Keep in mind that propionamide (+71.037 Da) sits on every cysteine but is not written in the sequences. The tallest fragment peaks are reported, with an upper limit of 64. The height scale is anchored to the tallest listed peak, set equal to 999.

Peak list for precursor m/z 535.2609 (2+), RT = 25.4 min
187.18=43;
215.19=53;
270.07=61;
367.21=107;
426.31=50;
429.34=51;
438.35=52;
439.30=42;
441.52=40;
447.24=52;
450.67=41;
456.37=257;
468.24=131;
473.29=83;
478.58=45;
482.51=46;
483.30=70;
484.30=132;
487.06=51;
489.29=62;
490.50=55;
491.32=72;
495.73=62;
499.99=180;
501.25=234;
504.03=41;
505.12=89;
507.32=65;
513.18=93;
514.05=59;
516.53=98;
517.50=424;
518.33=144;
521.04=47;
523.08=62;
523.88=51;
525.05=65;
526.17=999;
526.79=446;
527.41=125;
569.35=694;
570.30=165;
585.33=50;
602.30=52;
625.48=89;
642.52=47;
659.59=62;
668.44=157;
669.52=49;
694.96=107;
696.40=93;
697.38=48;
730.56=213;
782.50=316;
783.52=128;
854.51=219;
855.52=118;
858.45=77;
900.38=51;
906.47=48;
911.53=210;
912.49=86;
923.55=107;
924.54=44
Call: ASENVTTGYK [very strong]
PTMs: none | Elemental formula: C45H72N12O18 | Calculated monoisotopic mass: 1068.5088 Da | Residues the ladder does not order: G8-Y9
Peak labels:
  367.21 y3
  456.37 y8^2+
  468.24 y4
  473.29 a5
  483.30 b5-H2O
  484.30 b5-NH3
  499.99 y9^2+
  501.25 b5
  526.17 parent-H2O^2+
  569.35 y5
  570.30 y5 13C
  585.33 b6-NH3
  602.30 b6
  668.44 y6
  669.52 y6 13C
  782.50 y7
  783.52 y7 13C
  906.47 b9-NH3
  911.53 y8
  912.49 y8 13C
  923.55 b9
  924.54 b9 13C

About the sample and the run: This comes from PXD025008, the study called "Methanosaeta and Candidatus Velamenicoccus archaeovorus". Conditions of this sample: run type: fraction series; organism: Methanosaeta and Candidatus Velamenicoccus archaeovorus (enrichment culture); material: cells; medium: methanogenic medium with limonene as carbon source; extract: 10 000 S pellet (10kS cells); fraction: gel slice 10. enzyme=trypsin. For these measurements the instrument was LTQ Orbitrap Velos and fragmentation was done by CID. Low-resolution MS/MS; allow 0.5 m/z on fragment masses.